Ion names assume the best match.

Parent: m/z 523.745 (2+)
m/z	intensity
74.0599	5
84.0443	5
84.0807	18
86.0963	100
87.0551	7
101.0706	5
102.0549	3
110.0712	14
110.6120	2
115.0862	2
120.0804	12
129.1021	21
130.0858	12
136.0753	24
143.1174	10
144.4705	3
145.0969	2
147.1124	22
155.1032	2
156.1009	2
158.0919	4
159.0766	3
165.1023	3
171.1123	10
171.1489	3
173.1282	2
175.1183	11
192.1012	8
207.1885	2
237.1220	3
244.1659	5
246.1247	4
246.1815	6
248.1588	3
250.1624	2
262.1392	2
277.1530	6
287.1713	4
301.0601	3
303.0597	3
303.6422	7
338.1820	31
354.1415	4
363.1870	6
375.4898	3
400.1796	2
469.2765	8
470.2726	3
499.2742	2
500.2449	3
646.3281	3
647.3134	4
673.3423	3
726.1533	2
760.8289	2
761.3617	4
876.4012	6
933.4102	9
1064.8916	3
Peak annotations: y1 +K 147.11, y2 +N(+0.98) 262.14, y3 +T 363.19, y4 +H 500.24, y5 +F 647.31, y8 +GND 933.41, b2 +LG 171.11, b4 +ND 400.18, y1-H2O 129.10, y1-NH3 130.09, a2 143.12, internal HTN(+0.98) 354.14, imm. T 74.06, imm. K-NH3 84.08, imm. L/I 86.10, imm. N 87.06, imm. H 110.07, imm. F 120.08
First choice: LGNDFHTN(+0.98)K, 0.99
Elemental formula: C45H67N13O16
Share of listed intensity explained: 57%
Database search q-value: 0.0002
Protein: Small ribosomal subunit protein eS17 (RPS17, P08708)
Species: Homo sapiens

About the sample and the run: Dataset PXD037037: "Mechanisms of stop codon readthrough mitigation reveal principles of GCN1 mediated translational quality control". Species in the dataset: Caenorhabditis elegans and Homo sapiens. Digestion enzyme: trypsin. The peptide ions were fragmented by HCD; the mass spectrometer was Q Exactive HF.